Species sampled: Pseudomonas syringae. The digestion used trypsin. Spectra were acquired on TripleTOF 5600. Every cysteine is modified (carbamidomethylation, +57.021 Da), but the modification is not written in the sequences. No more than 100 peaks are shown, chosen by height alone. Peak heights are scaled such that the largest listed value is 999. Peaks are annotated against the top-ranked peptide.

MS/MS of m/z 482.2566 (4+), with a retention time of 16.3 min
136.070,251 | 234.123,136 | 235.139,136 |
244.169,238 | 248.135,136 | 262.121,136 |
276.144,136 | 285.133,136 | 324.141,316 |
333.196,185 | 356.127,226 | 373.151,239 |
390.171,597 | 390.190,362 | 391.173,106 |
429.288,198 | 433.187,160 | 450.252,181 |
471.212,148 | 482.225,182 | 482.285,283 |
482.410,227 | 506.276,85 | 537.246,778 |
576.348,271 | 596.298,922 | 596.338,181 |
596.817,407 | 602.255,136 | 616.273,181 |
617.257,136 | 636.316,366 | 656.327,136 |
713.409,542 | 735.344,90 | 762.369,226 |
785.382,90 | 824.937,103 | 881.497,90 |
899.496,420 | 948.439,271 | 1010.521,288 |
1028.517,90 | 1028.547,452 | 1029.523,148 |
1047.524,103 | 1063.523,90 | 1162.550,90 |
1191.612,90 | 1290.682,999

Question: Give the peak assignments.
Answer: [(244.169, "y2 +PK"), (429.288, "y4 +GK"), (576.348, "y5 +F"), (713.409, "y6 +H"), (899.496, "y7 +W"), (450.252, "y7²⁺"), (1028.517, "y8 +E"), (1191.612, "y9 +Y"), (596.298, "y9²⁺"), (1290.682, "y10 +V"), (262.121, "b2 +NF"), (390.171, "b3 +Q"), (537.246, "b4 +F"), (636.316, "b5 +V"), (1010.521, "y8-H2O"), (373.151, "b3-NH3"), (234.123, "a2"), (333.196, "internal FGK"), (391.173, "b3 13C")]

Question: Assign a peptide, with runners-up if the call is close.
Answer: NFQFVVYEWHFGKPK
Chance of being right: 90%

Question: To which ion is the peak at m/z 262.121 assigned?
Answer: The signal at m/z 262.121 corresponds to b2, namely the first 2 residues (NF), charge 1+.